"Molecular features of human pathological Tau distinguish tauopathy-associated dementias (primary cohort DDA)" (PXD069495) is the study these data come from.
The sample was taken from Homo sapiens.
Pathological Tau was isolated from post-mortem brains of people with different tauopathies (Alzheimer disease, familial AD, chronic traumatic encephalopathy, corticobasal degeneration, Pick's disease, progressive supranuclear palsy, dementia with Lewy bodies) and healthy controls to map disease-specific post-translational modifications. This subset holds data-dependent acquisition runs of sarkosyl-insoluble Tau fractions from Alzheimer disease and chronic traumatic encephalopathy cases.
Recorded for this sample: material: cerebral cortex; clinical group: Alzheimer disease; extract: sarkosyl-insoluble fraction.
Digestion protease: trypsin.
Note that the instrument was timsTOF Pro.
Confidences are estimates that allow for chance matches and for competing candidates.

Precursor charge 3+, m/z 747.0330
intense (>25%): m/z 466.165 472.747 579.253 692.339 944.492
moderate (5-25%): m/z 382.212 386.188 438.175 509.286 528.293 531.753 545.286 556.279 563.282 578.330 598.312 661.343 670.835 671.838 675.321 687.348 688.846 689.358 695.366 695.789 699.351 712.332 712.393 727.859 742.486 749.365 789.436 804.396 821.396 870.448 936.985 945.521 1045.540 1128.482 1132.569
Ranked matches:
- [Acetyl]-M[Oxidation]EFLLGNPFSTPVGQC[Propionamide]LEK [confident]
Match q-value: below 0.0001
Source protein: TOM1-like protein 2 (TOM1L2, Q6ZVM7)
Location: 1-19
Species: Homo sapiens
Observed mass: 2238.077 Da
Residues whose order the peaks leave open: M1-F3, P8-F9, P12-Q15, C16-K19
Fragment annotation: 466.165 b3, 944.492 y8, 579.253 b4, 472.747 y8++, 692.339 b5, 688.846 y12++, 1132.569 y10, 563.282 y4, 749.365 b6, 438.175 a3, 382.212 internal LGNP, 1045.540 y9, 545.286 y4-H2O